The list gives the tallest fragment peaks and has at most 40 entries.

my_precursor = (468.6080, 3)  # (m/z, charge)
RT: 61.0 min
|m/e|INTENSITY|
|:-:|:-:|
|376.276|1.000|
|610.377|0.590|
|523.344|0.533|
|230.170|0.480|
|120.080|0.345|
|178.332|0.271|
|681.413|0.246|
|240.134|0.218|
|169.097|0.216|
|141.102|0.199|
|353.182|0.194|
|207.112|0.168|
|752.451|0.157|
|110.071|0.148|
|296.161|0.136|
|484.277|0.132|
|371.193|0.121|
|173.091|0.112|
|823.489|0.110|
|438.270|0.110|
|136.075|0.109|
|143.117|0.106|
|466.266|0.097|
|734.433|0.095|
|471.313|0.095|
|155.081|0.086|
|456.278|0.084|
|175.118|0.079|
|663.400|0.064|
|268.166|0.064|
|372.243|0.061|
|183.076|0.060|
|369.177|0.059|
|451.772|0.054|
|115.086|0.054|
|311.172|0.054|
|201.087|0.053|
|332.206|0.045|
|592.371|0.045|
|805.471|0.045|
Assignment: EALGIPAAASFK[TMT6plex] (confidence 0.99)
PTMs: a TMT 6/10/11-plex tag on K12
Mass error: -0.1 ppm
Matched intensity: 79%
Protein: Bifunctional purine biosynthesis protein ATIC (ATIC, P31939)
Position in protein: 255-266
Precursor neutral mass: 1402.802 Da
Peak assignments: 376.276 y1 | 523.344 y2 | 610.377 y3 | 681.413 y4 | 752.451 y5 | 823.489 y6 | 201.087 b2 | 371.193 b4 | 484.277 b5 | 592.371 y3-H2O | 663.400 y4-H2O | 332.206 y4-H2O²⁺ | 805.471 y6-H2O | 451.772 y7-H2O²⁺ | 183.076 b2-H2O | 296.161 b3-H2O | 353.182 b4-H2O | 466.266 b5-H2O | 173.091 a2 | 456.278 a5 | 141.102 int. PA-CO | 169.097 int. PA | 240.134 int. PAA | 268.166 int. GIP | 311.172 int. PAAA | 120.080 imm(F) | 230.170 whole tag

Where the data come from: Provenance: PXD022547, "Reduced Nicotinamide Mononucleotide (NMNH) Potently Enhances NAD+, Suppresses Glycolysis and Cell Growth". The sample was prepared from Homo sapiens. Recorded for this sample: material: cultured cells. Digest: trypsin. Tandem mass spectra were obtained on Orbitrap Fusion Lumos by means of HCD fragmentation.